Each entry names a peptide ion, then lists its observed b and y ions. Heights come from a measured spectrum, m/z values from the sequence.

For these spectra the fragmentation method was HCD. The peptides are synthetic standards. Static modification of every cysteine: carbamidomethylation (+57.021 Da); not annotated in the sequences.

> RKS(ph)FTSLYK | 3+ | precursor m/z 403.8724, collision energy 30
143.105/3 b2^2
147.113/69 y1
226.604/5 b3^2
285.203/100 b2
310.176/76 y2
423.260/25 y3
510.292/63 y4
611.340/29 y5
758.408/6 y6
900.434/3 b7

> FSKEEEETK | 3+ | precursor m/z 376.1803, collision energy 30
147.113/34 y1
248.160/55 y2
377.203/7 y3
446.717/23 y7^2
490.233/41 y8^2
506.246/21 y4
635.288/26 y5
764.331/100 y6

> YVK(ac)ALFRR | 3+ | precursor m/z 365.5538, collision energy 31
175.119/22 y1
263.139/1 b2
296.190/3 y4^2
331.220/1 y2
331.708/16 y5^2
416.761/100 y6^2
466.295/86 y7^2
478.288/3 y3
591.373/4 y4
662.410/8 y5
832.515/1 y6

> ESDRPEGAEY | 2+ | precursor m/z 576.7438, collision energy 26
182.081/100 y1
217.082/3 b2
311.124/17 y2
382.161/2 y3
421.686/11 b8^2
439.182/3 y4
486.207/26 b9^2
488.210/10 b4
585.263/2 b5
665.278/8 y6
714.305/12 b6
771.327/8 b7
821.379/3 y7
842.364/64 b8
936.406/8 y8
971.406/86 b9
1023.438/3 y9

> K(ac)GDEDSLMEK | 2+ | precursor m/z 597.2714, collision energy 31
147.113/23 y1
228.134/46 b2
276.155/27 y2
343.161/32 b3
407.196/38 y3
472.204/7 b4
520.280/11 y4
587.231/9 b5
607.312/26 y5
674.263/6 b6
722.339/22 y6
787.347/9 b7
851.382/23 y7
918.387/3 b8
966.408/49 y8
1023.430/100 y9
1047.430/1 b9

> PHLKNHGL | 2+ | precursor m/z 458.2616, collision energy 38
132.102/26 y1
189.123/10 y2
235.119/100 b2
326.182/43 y3
348.203/5 b3
392.714/8 b7^2
409.735/25 y7^2
440.225/17 y4
568.320/22 y5
681.404/29 y6
784.421/14 b7
818.463/8 y7